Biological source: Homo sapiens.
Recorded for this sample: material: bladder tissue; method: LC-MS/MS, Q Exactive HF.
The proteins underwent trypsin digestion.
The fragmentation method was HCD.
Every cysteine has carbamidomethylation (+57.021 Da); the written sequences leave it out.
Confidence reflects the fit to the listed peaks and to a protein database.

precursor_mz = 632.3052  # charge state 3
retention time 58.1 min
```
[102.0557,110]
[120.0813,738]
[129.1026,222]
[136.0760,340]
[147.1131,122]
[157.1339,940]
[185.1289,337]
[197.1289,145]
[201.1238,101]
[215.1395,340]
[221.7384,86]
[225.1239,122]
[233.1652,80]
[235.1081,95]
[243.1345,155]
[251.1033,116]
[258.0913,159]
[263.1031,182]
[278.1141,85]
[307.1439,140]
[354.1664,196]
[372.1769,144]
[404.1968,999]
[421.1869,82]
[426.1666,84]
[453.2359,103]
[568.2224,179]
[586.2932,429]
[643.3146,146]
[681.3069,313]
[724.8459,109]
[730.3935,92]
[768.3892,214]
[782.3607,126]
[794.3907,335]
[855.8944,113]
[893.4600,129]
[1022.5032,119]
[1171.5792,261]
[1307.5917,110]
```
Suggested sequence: ALFDYNPNEDKAIPCK (prob. 0.99)
Modified residues: only the fixed ones
Calculated monoisotopic mass: 1893.8931 Da
Precursor error: +0.4 ppm
Share of listed intensity explained: 69%
Cleavages seen: 9 of 15
Protein match: MAGUK p55 subfamily member 7 (MPP7, Q5T2T1)
Residues: 235-250
Measured neutral mass: 1893.894 Da
Order not fixed by the main ion series: A1-L2, P7-K11, A12-I13
Annotated peaks:
404.1968 y3
157.1339 a2
120.0813 F immonium
586.2932 y10²⁺
136.0760 Y immonium
185.1289 b2
681.3069 b12-NH3²⁺
1171.5792 y10
129.1026 y1-H2O
263.1031 int FD
258.0913 int PC
643.3146 y11²⁺
307.1439 y2
782.3607 y13²⁺
147.1131 y1
855.8944 y14²⁺
102.0557 E immonium
1307.5917 b11
724.8459 y12²⁺
235.1081 int FD-CO
278.1141 int YN
426.1666 int FDY